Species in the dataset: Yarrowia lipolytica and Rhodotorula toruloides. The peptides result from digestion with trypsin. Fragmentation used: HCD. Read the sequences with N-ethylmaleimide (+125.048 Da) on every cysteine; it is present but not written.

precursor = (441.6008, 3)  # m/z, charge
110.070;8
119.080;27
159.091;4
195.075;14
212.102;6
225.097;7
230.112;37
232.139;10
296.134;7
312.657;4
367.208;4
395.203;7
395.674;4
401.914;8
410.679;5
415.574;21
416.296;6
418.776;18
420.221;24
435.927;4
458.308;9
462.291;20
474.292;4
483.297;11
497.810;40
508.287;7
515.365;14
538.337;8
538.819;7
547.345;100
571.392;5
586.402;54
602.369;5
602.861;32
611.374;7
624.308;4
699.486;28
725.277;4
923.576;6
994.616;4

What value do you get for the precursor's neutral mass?
The expression (m/z − 1.00728) × 3 evaluates to 1321.781 Da.

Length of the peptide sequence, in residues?
It has 12 residues.

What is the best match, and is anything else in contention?
TQVASHIAVLRK
Assignment confidence: 99%

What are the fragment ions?
- H immonium, 110.070
- b2-H2O, 212.102
- internal-SH, 225.097
- b2, 230.112
- internal-ASH, 296.134
- b6++, 312.657
- internal-VASH, 395.203
- y3, 416.296
- y7++, 418.776
- precursor-NH3+++, 435.927
- y8++, 462.291
- y9++, 497.810
- y4, 515.365
- y10-H2O++, 538.337
- y10++, 547.345
- y5, 586.402
- y11-H2O++, 602.369
- y11-NH3++, 602.861
- y11++, 611.374
- b6, 624.308
- y6, 699.486
- y8, 923.576
- y9, 994.616